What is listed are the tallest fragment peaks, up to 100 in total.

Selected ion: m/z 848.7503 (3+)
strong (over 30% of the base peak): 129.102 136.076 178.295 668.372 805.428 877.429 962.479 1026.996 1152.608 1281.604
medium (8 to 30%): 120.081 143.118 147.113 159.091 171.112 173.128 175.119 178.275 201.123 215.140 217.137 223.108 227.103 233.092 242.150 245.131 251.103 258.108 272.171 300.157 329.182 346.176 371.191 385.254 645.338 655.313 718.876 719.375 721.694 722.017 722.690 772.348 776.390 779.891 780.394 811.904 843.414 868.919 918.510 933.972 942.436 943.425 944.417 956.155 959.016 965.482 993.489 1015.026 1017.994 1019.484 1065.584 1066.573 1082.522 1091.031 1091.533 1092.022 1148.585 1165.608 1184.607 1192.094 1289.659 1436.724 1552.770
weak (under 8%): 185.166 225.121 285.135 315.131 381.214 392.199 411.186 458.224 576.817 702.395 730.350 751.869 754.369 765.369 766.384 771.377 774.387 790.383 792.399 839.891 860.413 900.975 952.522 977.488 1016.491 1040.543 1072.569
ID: YSLQEGIMADFHSFIHPGEIPR 99%
Formula: C116H170N30O33S; Calculated mass: 2543.2267 Da; Matched intensity: 62%; Source protein: Protein maelstrom homolog (Mael, Q8BVN9); Taxon: Mus musculus; Precursor neutral mass: 2543.229 Da; Stretches of unproven order: Y1-S2, P17-E19
Assigned peaks: 120.081 [F immonium] | 136.076 [Y immonium] | 143.118 [int GI-CO] | 171.112 [int GI] | 173.128 [int SL-CO] | 175.119 [y1] | 201.123 [int SL] | 217.137 [int IM-CO] | 223.108 [a2] | 233.092 [b2-H2O] | 242.150 [int LQ] | 245.131 [int IM] | 251.103 [b2] | 258.108 [int QE] | 272.171 [y2] | 285.135 [int FH] | 300.157 [int EGI] | 315.131 [int QEG] | 329.182 [int SLQ] | 346.176 [b3-H2O] | 371.191 [int LQE] | 385.254 [y3] | 458.224 [int SLQE] | 576.817 [y10++] | 645.338 [y11++] | 668.372 [y6] | 718.876 [y12++] | 719.375 [y12++ iso1] | 776.390 [y13++] | 805.428 [y7] | 811.904 [y14++] | 868.919 [y15-NH3++] | 877.429 [y15++] | 918.510 [y8] | 933.972 [y16++] | 962.479 [y17++] | 1017.994 [y18-H2O++] | 1026.996 [y18++] | 1065.584 [y9] | 1082.522 [y19-NH3++] | 1091.031 [y19++] | 1091.533 [y19++ iso1] | 1152.608 [y10] | 1289.659 [y11] | 1436.724 [y12]

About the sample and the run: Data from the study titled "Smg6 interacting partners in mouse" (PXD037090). Organism(s): Mus musculus. Sample details: material: chromatoid body from testis; genotype: Smg6 germ-cell conditional knockout (Ngn3-Cre); extract: DDX4 immunoprecipitation (chromatoid body isolation). The protease used was trypsin. These are HCD spectra acquired on LTQ Orbitrap Elite.